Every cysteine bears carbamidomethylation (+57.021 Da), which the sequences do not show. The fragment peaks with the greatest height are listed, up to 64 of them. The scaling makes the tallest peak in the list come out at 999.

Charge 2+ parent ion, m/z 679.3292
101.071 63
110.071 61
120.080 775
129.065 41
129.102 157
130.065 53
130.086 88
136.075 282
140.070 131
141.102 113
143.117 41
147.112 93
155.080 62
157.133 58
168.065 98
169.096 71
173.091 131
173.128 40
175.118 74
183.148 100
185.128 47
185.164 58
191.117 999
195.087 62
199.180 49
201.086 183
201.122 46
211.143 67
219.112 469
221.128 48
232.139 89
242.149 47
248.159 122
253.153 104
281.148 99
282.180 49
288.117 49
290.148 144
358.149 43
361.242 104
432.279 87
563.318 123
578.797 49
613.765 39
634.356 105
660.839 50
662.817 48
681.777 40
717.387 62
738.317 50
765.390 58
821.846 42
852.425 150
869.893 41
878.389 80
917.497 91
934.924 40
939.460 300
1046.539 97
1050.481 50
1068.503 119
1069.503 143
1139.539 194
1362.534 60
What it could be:
  AFAESSMAMALTK [0.99]
Calculated mass: 1356.6418 Da; Matched intensity: 63%; Bonds covered: 11 of 12; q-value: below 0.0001; Residues whose order the peaks leave open: A1-F2
Annotated peaks:
a2	191.117
immonium F	120.080
b2	219.112
y9	939.460
y11	1139.539
internal AE	201.086
y1-H2O	129.102
y8	852.425
b3	290.148
y10 13C	1069.503
internal AE-CO	173.091
y5	563.318
y2	248.159
y10	1068.503
y6	634.356
y3	361.242
y1	147.112
y1-NH3	130.086
y4	432.279
internal AL-CO	157.133
y7	765.390
y10-H2O	1050.481
internal AES	288.117
internal AL	185.128

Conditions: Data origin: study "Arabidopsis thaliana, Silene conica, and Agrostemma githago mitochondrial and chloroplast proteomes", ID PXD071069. The sample: organism: Arabidopsis thaliana; strain: Col-0; material: purified chloroplasts from rosette leaves; time: about 9 weeks after sowing; medium: potting mix, short day (10 h light); extract: PreOmics iST lysis, S-trap tryptic digest. Proteins were subjected to digestion with trypsin. Instrument and fragmentation method: Q Exactive HF, HCD.